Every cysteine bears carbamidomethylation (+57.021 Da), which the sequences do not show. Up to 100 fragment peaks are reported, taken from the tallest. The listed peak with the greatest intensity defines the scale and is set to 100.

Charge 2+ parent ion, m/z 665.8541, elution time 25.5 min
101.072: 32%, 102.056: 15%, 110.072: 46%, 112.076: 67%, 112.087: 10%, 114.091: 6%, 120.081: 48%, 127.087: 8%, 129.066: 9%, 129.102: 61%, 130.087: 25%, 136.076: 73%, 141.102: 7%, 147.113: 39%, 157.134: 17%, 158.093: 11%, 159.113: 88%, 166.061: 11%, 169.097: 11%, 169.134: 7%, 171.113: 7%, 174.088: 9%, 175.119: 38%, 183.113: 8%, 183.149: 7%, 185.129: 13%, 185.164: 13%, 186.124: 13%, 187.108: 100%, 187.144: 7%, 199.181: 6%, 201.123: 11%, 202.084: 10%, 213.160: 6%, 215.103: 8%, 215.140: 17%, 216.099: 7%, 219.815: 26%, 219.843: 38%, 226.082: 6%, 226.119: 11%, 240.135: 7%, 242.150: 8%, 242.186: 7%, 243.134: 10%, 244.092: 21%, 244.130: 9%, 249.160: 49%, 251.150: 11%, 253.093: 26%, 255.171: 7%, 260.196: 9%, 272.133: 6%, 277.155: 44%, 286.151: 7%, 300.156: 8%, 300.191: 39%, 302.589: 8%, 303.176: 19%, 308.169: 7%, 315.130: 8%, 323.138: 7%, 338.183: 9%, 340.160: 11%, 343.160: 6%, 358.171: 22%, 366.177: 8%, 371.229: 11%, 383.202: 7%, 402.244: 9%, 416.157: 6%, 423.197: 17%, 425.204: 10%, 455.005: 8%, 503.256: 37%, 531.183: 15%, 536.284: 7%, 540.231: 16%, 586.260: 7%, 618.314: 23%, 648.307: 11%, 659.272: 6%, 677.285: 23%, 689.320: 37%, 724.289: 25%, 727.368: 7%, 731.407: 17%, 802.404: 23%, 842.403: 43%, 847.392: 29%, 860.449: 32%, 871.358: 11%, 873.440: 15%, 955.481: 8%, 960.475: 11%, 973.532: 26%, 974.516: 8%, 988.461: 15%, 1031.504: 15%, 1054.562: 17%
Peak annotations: y(1) +K at 147.113, y(3) +YD at 425.204, y(4) +D at 540.231, y(5) +H at 677.285, y(7) +GI at 847.392, y(8) +I at 960.475, y(9) +A at 1031.504, b(2) +SV at 187.108, b(3) +L at 300.191, b(4) +A at 371.229, y(1)-H2O at 129.102, y(1)-NH3 at 130.087, y(2)-H2O at 244.130, y(5)-H2O at 659.272, b(2)-H2O at 169.097, a(2) at 159.113, int AIG at 242.150, int GIH at 308.169, int IHD at 366.177, int HDY at 416.157, int GIHD at 423.197, int HDYD at 531.183, immonium H at 110.072, immonium Y at 136.076
Best hit: SVLAIGIHDYDK (prob. 0.99)
Formula: C60H95N15O19; Explained intensity: 36%; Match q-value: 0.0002; Residues the ladder does not order: S1-V2, G6-I7, Y10-D11

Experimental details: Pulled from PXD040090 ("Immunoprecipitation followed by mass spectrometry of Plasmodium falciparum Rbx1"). Sample: Plasmodium falciparum 3D7. Sample details: genotype: episomal PfRbx1-myc expression; treatment: Myc-Trap immunoprecipitation; extract: anti-Myc immunoprecipitate eluate. The peptides result from digestion with trypsin. The instrument was Q Exactive HF, and the fragmentation method was HCD.